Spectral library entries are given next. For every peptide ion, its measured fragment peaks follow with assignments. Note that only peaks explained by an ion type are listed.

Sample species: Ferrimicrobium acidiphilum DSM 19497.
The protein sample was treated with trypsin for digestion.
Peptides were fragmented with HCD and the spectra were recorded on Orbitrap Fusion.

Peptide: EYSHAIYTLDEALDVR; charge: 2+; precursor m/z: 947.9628
274.19;42% y2
517.20;13% b4
588.24;38% b5
701.32;49% b6
702.37;21% y6
758.39;23% y13(2+)
801.91;21% y14(2+)
817.39;16% y7
930.48;22% y8
938.96;100% p-H2O(2+)
1031.53;42% y9
1194.60;84% y10
1307.67;45% y11
1378.71;45% y12
1621.74;30% b14
How sure: high, 99%

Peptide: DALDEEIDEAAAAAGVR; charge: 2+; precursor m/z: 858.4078
159.08;4% a2
175.12;6% y1
187.07;12% b2
229.12;3% internal LD
245.08;4% internal DE
300.15;9% b3
331.21;13% y3
374.12;8% internal DEE
402.25;17% y4
415.19;11% b4
473.29;16% y5
487.21;6% internal LDEE
544.23;8% b5
544.32;24% y6
615.36;28% y7
655.27;5% b6-H2O
673.27;30% b6
686.40;32% y8
768.34;5% b7-H2O
786.36;12% b7
815.44;28% y9
930.47;100% y10
1030.44;6% b9
1043.55;71% y11
1172.59;45% y12
1301.65;21% y13
1416.66;39% y14
How sure: high, 99%

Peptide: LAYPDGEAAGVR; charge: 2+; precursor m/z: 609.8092
136.08;36% Imm-Y
157.13;4% a2
175.12;1% y1
185.09;1% internal PD-CO
185.13;11% b2
213.09;2% internal PD
233.13;1% internal YP-CO
261.12;1% internal YP
331.21;2% y3
348.19;5% b3
399.15;1% internal PDGE
402.25;2% y4
427.21;3% y9-H2O(2+)
436.22;63% y9(2+)
473.28;5% y5
517.75;46% y10(2+)
602.32;2% y6
659.35;12% y7
774.37;14% y8
853.41;2% y9-H2O
871.43;100% y9
1034.50;11% y10
1105.52;4% y11
How sure: high, 99%